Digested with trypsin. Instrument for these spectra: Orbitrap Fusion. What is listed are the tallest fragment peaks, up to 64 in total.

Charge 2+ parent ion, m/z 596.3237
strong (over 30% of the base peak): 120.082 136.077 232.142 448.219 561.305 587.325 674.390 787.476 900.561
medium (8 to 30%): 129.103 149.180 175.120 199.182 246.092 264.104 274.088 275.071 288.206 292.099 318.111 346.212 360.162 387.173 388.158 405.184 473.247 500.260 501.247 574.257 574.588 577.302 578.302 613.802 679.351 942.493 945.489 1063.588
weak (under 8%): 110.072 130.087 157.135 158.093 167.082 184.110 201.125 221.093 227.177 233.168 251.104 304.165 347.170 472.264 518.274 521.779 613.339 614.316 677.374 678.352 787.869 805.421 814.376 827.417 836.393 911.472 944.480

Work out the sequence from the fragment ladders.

The precursor has m/z 596.3237 and charge 2+, which gives a neutral mass of 1190.633 Da.

The y ladder begins at 19.018 (water plus a proton) and is read from the C-terminus:
y1 175.120: +156.102 = R
y2 232.142: +57.022 = G
y3 347.170: +115.028 = D
y4 448.219: +101.049 = T
y5 561.305: +113.086 = L/I
y6 674.390: +113.085 = L/I
y7 787.476: +113.086 = L/I
y8 900.561: +113.085 = L/I
y9 1063.588: +163.027 = M(+31.99)
Step from the last y ion to MH+: 128.05 = Q

With a proton (1.007) as the starting point, the b ladder from the N-terminus reads:
b 292.099: +291.092 = residues not identified by this step
b 405.184: +113.085 = L/I
b 518.274: +113.090 = L/I

This spectrum was matched to QM[Dioxidation]LIIITDGR, which has a computed mass of 1190.633 Da. Telling L from I takes more than these masses.

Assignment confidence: 90%
Peak labels: [(175.120, "y1"), (232.142, "y2"), (347.170, "y3"), (448.219, "y4"), (561.305, "y5"), (674.390, "y6"), (787.476, "y7"), (900.561, "y8"), (1063.588, "y9"), (292.099, "b2"), (405.184, "b3"), (518.274, "b4"), (158.093, "y1-NH3"), (274.088, "b2-H2O"), (275.071, "b2-NH3"), (387.173, "b3-H2O"), (388.158, "b3-NH3"), (500.260, "b4-H2O"), (501.247, "b4-NH3"), (613.339, "b5-H2O"), (264.104, "a2"), (587.325, "precursor-H2O++"), (199.182, "internal-LI-CO"), (227.177, "internal-LI")]